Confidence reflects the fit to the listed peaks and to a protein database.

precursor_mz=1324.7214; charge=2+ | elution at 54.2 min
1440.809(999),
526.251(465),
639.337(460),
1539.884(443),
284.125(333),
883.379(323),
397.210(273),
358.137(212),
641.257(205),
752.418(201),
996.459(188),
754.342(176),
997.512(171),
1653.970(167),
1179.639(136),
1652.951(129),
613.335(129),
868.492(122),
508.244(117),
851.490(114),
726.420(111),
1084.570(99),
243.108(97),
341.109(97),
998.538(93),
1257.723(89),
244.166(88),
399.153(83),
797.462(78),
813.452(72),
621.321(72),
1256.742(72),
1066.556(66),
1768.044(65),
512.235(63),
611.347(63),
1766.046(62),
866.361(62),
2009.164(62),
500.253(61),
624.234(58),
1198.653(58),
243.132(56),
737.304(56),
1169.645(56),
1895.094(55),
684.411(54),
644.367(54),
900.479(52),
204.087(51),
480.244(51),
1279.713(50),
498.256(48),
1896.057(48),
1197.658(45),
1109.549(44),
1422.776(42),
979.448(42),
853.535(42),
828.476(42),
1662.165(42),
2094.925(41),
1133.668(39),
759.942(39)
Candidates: {"[Carbamidomethyl]-NADPGELELIVPSPAFILAAESLPK": "40%"}
Observed mass: 2647.428 Da
Fragment assignments: {"243.108": "b2", "243.132": "internal EL", "244.166": "y2", "284.125": "internal ADP", "341.109": "b3-NH3", "358.137": "b3", "397.210": "internal PGEL", "399.153": "internal DPGE", "500.253": "internal PSPAF", "526.251": "internal PGELE", "613.335": "internal PSPAFI", "624.234": "b6-NH3", "639.337": "internal PGELEL", "641.257": "b6", "644.367": "y6", "737.304": "b7-NH3", "754.342": "b7", "828.476": "y8", "866.361": "b8-NH3", "883.379": "b8", "979.448": "b9-NH3", "996.459": "b9", "1109.549": "b10", "1256.742": "y12", "1422.776": "y14-H2O", "1440.809": "y14", "1539.884": "y15", "1652.951": "y16", "1766.046": "y17", "1895.094": "y18"}

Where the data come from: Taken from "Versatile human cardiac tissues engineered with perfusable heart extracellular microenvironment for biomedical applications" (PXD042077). Derived from Sus scrofa domesticus. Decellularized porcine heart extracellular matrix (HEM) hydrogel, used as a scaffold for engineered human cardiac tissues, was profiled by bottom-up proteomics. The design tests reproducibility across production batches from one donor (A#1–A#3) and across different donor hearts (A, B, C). For digestion, trypsin was used. MS/MS on Q Exactive HF, fragmentation by HCD.